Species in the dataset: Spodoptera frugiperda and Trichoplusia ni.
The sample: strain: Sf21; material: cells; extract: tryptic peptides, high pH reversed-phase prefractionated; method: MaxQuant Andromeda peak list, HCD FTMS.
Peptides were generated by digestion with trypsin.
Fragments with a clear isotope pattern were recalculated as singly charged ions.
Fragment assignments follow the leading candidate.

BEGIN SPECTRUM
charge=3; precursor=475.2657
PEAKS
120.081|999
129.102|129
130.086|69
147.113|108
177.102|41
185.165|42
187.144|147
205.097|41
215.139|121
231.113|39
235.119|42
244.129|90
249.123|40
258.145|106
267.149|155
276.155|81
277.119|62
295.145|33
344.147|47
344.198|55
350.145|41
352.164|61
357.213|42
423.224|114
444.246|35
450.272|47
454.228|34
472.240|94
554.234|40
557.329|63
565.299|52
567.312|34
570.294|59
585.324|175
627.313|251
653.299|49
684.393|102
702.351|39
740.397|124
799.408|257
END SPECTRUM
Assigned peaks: 147.113 -> y1 +K, 276.155 -> y2 +E, 423.224 -> y3 +F, 570.294 -> y4 +F, 627.313 -> y5 +G, 740.397 -> y6 +I, 244.129 -> b2 +KD, 472.240 -> b4 +EV, 585.324 -> b5 +L, 684.393 -> b6 +V, 129.102 -> y1-H2O, 130.086 -> y1-NH3, 258.145 -> y2-H2O, 454.228 -> b4-H2O, 567.312 -> b5-H2O, 444.246 -> a4, 557.329 -> a5, 177.102 -> internal GF-CO, 205.097 -> internal GF, 249.123 -> internal FE-CO, 267.149 -> internal FF-CO, 277.119 -> internal FE, 295.145 -> internal FF, 344.147 -> internal DEV, 352.164 -> internal GFF, 120.081 -> Imm-F
Peptide: KDEVLVIGFFEK [0.99]
PTMs: none; Molecular formula: C68H106N14O19; Share of listed intensity explained: 76%; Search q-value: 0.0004; Measured neutral mass: 1422.775 Da; Residues whose order the peaks leave open: K1-D2, E3-V4